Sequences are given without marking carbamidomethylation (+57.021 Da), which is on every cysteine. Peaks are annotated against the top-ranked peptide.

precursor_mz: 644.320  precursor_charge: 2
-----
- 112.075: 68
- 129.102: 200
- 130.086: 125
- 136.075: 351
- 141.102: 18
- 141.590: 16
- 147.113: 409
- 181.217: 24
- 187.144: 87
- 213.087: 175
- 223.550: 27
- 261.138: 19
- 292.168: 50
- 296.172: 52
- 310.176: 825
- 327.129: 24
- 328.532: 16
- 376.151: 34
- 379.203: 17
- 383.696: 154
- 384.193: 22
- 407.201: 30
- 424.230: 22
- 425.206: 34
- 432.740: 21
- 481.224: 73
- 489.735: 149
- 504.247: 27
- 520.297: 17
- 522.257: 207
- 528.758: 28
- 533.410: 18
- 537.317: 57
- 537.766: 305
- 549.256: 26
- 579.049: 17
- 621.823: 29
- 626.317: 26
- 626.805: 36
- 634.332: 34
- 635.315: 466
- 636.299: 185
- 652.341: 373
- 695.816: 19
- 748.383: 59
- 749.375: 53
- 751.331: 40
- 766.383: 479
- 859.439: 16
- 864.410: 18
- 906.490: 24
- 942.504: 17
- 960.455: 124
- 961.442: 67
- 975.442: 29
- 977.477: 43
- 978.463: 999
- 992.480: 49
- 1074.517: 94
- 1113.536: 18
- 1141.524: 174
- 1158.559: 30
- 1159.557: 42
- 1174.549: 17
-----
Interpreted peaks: y1 (147.113), y2 (310.176), y3 (425.206), y4 (522.257), y5 (636.299), y6 (751.331), y7 (864.410), b2 (296.172), b3 (424.230), b4 (537.317), b5 (652.341), b6 (766.383), b6(2+) (383.696), b8 (978.463), b8(2+) (489.735), b9 (1141.524), y1-18 (129.102), y1-17 (130.086), y2-18 (292.168), y4-18 (504.247), y8-17 (975.442), b3-17 (407.201), b5-18 (634.332), b8-18 (960.455), b8-17 (961.442), b8-17(2+) (481.224), a1 (112.075), a9 (1113.536), parent-18(2+) (635.315), PD internal (213.087), DNP internal (327.129), PDY internal (376.151), imm. Y (136.075)
Peptide candidates:
* [Acetyl]-PRQIDNPDYK | 0.99
PTMs: acetylation on the N-terminus; Elemental formula: C56H86N16O19; Calculated mass: 1286.6255 Da; From protein: Calreticulin (CALR, P27797); Residues: 277-286; Measured neutral mass: 1286.625 Da; Stretches of unproven order: P1-R2

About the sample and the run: organism=Homo sapiens. The enzyme used for digestion was trypsin. The technique used to fragment the peptides was HCD.